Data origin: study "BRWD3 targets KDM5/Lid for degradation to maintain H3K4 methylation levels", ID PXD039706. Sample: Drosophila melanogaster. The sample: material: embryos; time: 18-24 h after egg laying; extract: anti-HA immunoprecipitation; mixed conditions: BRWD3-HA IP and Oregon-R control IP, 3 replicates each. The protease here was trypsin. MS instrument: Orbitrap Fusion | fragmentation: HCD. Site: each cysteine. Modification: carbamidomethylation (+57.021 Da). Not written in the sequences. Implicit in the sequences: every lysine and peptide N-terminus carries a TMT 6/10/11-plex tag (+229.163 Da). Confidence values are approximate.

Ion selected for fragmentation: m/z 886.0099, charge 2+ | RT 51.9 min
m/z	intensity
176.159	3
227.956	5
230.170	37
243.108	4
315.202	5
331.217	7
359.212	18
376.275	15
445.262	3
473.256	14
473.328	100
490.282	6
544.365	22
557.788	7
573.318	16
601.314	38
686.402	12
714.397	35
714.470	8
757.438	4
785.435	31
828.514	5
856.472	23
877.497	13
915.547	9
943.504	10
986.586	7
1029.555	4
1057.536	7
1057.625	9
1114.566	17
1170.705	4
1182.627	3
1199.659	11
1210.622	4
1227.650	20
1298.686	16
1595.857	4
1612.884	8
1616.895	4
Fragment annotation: y1 +K (376.275), y2 +P (473.328), y3 +A (544.365), y5 +GL (714.470), y6 +N (828.514), y7 +S (915.547), y8 +A (986.586), y9 +A (1057.625), y10 +L (1170.705), b1 +E (359.212), b2 +N (473.256), b3 +Q (601.314), b4 +L (714.397), b5 +A (785.435), b6 +A (856.472), b7 +S (943.504), b9 +NG (1114.566), b10 +L (1227.650), b11 +A (1298.686), b10-NH3 (1210.622), a1 (331.217), a2 (445.262), a3 (573.318), a4 (686.402), a5 (757.438), a10 (1199.659), parent-NH3^2 (877.497), internal NQ (243.108), intact tag (230.170)
Matches:
1. ENQLAASNGLAPK - 99%
Calculated mass: 1770.0041 Da | Mass error: +0.6 ppm | Taxon: Drosophila melanogaster